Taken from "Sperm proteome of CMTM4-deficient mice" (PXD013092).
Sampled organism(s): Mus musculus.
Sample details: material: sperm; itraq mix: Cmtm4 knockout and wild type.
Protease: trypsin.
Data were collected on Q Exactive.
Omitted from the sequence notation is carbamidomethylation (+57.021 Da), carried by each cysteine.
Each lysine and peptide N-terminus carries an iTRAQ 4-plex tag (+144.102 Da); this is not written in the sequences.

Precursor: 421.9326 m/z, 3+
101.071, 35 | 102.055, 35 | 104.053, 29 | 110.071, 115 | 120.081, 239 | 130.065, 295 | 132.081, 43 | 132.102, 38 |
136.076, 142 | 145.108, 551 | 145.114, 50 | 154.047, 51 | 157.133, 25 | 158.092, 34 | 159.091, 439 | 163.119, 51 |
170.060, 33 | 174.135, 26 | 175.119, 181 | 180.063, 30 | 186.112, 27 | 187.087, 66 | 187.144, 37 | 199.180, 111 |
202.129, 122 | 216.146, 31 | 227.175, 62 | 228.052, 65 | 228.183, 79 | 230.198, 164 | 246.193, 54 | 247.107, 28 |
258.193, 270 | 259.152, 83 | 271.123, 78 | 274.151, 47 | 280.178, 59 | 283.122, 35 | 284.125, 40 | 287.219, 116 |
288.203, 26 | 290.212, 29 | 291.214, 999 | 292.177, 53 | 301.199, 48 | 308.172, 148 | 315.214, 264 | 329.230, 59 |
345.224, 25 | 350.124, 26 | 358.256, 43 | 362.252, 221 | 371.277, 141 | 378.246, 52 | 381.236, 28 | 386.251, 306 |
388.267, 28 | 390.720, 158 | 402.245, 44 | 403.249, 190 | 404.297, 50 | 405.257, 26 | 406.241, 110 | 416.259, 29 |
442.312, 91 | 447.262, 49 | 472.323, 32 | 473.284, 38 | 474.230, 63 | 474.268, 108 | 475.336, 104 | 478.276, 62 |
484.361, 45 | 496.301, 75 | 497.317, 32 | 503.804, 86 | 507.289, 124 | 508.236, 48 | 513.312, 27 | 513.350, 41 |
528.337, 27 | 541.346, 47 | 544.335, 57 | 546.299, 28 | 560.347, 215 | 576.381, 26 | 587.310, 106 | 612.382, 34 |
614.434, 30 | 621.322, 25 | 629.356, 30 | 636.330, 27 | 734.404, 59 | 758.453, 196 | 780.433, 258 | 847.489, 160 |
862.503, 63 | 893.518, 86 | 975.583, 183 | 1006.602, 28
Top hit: LLLDNFLK
Estimated probability: 85%
PTMs: only the fixed ones
Error: -6.5 ppm
Share of listed intensity explained: 32%
Bonds covered: 5 of 7
Protein: Kinesin-like protein KIF21B (Kif21b, Q9QXL1)
Protein positions: 1033-1040
Protein's organism: Mus musculus
Measured neutral mass: 1262.776 Da
Residues the ladder does not order: D4-F6
Peak identities:
291.214 → y1
145.108 → cleaved tag
258.193 → b1
780.433 → y5
120.081 → immonium F
230.198 → a1
390.720 → y5^2+
371.277 → b2
893.518 → y6
503.804 → y7^2+
404.297 → y2
447.262 → y6^2+
484.361 → b3
416.259 → p-NH3^3+
1006.602 → y7